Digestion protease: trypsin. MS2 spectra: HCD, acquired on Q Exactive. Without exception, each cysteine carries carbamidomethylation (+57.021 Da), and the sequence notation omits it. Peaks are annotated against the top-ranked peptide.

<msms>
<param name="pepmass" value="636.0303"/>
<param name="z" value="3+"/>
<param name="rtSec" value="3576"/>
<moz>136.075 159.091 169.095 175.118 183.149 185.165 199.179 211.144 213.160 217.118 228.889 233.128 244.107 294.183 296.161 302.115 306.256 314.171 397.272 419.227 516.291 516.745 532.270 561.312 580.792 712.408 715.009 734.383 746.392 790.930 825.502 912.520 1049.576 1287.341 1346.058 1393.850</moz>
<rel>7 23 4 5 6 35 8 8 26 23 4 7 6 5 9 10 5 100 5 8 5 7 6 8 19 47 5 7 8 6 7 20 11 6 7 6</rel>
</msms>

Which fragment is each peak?
mz,ion
175.118,y1
185.165,a2
213.160,b2
516.291,y4
712.408,y6
734.383,y13²⁺
790.930,y14²⁺
825.502,y7
912.520,y8
1049.576,y9

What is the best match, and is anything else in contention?
VLLLTDTTHSIPVQVNR, confident, 99%

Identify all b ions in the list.
b2.

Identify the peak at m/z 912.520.
The ion at m/z 912.520 is y8, corresponding to the last 8 residues (SIPVQVNR), charge 1+.

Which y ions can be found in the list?
y1, y4, y6, y7, y8, y9, y13 and y14.

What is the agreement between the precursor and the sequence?
That is an error of +0.4 ppm, since the calculated m/z is 636.0301.